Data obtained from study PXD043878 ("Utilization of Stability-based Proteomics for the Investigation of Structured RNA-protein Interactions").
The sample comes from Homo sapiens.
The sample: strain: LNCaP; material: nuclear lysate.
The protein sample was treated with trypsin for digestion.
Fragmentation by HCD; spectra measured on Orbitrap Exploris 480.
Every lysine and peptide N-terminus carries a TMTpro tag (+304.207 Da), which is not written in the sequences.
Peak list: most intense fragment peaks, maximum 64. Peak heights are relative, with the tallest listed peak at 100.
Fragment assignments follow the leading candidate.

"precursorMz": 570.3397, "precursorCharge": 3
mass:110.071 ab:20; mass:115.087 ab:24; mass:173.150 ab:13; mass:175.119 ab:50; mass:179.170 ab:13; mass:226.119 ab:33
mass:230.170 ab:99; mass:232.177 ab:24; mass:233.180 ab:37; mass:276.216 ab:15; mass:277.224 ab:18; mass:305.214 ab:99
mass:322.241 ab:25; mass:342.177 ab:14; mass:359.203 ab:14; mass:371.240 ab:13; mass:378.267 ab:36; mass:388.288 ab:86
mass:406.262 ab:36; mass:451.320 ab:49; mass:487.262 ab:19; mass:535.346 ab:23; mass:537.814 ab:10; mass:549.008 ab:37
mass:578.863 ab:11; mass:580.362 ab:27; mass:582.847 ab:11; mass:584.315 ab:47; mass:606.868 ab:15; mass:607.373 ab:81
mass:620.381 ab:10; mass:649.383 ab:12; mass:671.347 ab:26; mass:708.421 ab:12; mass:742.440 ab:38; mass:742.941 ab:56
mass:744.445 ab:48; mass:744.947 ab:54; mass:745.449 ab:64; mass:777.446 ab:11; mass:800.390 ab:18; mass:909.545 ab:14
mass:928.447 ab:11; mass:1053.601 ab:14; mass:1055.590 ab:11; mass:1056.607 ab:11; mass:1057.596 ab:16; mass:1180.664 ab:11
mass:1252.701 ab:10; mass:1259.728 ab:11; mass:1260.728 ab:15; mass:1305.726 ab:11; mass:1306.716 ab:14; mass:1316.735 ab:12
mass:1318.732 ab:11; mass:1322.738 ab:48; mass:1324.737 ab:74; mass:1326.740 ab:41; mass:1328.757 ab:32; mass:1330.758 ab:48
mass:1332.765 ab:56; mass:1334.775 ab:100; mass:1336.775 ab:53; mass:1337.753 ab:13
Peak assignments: y1 +K = 451.32, y2 +E = 580.36, y4^2+ +GK = 535.35, y5^2+ +S = 578.86, b1 +T = 406.26, a1 = 378.27, parent-CH4SO^3+ = 549.01, tag ion = 305.21
Proposed sequence: TM(ox)SGKEK
Certainty: fairly high
Alternative assignments: none close
Modifications: oxidation on M2
Bonds covered: 5 of 6
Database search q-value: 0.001
From protein: High mobility group protein B3 (HMGB3, O15347)
Species: Homo sapiens
Measured neutral mass: 1707.997 Da